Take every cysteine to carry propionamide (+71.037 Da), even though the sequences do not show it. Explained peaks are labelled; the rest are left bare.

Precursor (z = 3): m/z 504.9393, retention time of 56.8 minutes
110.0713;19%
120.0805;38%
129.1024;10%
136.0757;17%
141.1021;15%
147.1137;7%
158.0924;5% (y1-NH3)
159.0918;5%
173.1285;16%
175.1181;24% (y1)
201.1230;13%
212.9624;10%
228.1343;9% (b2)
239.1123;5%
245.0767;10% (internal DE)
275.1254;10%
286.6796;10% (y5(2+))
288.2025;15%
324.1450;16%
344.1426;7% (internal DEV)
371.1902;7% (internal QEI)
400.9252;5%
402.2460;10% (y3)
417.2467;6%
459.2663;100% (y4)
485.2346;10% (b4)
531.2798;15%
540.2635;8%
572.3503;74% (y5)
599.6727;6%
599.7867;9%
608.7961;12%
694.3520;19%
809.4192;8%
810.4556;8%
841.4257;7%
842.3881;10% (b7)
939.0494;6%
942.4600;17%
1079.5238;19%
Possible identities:
1) VQQEIDEVIGQVR 0.99
Elemental formula: C64H109N19O23
Bonds covered: 7 of 12
Measured neutral mass: 1511.796 Da
Residues whose order the peaks leave open: V1-Q2, Q3-E4, I5-E7, Q11-V12

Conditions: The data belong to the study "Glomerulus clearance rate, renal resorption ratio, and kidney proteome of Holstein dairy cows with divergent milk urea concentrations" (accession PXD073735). The biological source of the sample is Bos taurus. The protease here was trypsin. Instrument used: Q Exactive HF.